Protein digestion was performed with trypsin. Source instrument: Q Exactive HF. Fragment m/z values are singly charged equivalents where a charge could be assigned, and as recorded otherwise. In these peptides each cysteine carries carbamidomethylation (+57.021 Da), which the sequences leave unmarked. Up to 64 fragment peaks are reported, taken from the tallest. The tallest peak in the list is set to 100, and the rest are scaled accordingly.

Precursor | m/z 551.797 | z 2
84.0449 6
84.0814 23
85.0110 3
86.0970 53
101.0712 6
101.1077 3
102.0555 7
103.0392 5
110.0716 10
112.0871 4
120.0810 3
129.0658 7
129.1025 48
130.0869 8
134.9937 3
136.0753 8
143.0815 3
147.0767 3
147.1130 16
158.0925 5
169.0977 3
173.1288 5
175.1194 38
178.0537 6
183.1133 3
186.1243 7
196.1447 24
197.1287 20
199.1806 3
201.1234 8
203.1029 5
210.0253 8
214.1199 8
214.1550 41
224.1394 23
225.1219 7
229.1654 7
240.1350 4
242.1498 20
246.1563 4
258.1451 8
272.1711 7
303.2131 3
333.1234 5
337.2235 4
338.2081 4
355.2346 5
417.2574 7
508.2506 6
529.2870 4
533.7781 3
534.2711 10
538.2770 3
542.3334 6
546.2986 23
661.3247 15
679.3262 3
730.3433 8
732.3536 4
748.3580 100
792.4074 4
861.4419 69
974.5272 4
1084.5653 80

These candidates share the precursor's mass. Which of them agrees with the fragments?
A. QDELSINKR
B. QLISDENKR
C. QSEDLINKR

B.

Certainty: 0.99
Peak identities:
84.0449  immonium E-H2O
84.0814  immonium K-NH3
86.0970  immonium L/I
101.0712  a(1)
101.1077  immonium K
102.0555  immonium E
112.0871  immonium R-NH3
158.0925  y(1)-NH3
173.1288  internal-IS-CO
175.1194  y(1)
183.1133  internal-IS-H2O
201.1234  internal-IS
214.1550  a(2)
224.1394  b(2)-H2O
225.1219  b(2)-NH3
242.1498  b(2)
303.2131  y(2)
337.2235  b(3)-H2O
338.2081  b(3)-NH3
355.2346  b(3)
417.2574  y(3)
546.2986  y(4)
661.3247  y(5)
730.3433  y(6)-H2O
748.3580  y(6)
861.4419  y(7)
974.5272  y(8)